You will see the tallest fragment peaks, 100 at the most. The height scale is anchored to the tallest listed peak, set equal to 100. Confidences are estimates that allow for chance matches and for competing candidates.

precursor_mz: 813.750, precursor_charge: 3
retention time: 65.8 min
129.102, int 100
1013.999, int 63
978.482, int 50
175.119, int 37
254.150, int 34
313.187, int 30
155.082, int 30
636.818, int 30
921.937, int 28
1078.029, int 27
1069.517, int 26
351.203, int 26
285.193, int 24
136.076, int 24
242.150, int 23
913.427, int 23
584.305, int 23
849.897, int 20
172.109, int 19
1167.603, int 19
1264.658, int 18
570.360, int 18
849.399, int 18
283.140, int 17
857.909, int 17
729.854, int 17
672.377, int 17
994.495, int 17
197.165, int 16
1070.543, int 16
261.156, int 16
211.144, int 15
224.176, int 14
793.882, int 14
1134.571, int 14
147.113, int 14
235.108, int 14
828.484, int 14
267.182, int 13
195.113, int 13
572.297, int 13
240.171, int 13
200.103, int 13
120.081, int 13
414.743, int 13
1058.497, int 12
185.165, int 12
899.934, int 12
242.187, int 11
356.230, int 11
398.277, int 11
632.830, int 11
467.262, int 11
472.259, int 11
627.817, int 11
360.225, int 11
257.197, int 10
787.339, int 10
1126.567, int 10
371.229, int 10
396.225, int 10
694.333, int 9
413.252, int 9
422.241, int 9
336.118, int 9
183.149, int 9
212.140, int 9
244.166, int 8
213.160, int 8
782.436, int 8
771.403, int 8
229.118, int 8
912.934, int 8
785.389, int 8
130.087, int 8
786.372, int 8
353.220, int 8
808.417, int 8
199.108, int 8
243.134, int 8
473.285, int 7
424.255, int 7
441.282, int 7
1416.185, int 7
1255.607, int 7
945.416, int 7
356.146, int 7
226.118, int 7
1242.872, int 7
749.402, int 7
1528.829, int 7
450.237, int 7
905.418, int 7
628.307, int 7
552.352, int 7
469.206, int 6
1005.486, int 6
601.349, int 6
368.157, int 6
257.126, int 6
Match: (+43.01)-KIQALQQQADEAEDRAQGLQR (prob. 99%)
PTMs: carbamylation on the N-terminus; Theoretical neutral mass: 2438.2262 Da; Share of listed intensity explained: 49%; Backbone bonds with an ion: 17 of 20; From protein: Tropomyosin alpha-4 chain (TPM4, P67936); Precursor neutral mass: 2438.228 Da
Peak assignments:
* 1013.999 = y18++
* 978.482 = y17++
* 175.119 = y1
* 313.187 = internal IQA
* 636.818 = y11++
* 921.937 = y16++
* 1078.029 = y19++
* 1069.517 = y19-NH3++
* 285.193 = b2
* 242.150 = internal IQ
* 913.427 = y16-NH3++
* 584.305 = b10++
* 849.897 = y15-NH3++ iso1
* 172.109 = b1
* 1167.603 = b10
* 849.399 = y15-NH3++
* 857.909 = y15++
* 729.854 = y13++
* 672.377 = y6
* 793.882 = y14++
* 1134.571 = y20++
* 828.484 = y7
* 267.182 = b2-H2O
* 572.297 = y10++
* 200.103 = internal QA
* 414.743 = y7++
* 467.262 = b4-NH3
* 472.259 = y8++
* 627.817 = y11-H2O++
* 257.197 = a2
* 1126.567 = y10-NH3
* 396.225 = b3-NH3
* 694.333 = y12++
* 413.252 = b3
* 912.934 = y16-H2O++
* 473.285 = y4
* 1255.607 = y11-NH3
* 628.307 = y11-NH3++
* 1005.486 = y18-NH3++
* 601.349 = y5
* 257.126 = internal QQ

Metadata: Sample organism: Homo sapiens. Conditions of this sample: clinical group: histologically normal; time: fetal; material: liver; extract: basic reversed-phase peptide fractionation; method: basic reversed-phase fractionation, LTQ Orbitrap Elite; fraction: 19. Enzyme used for proteolysis: trypsin. Dissociation method: HCD.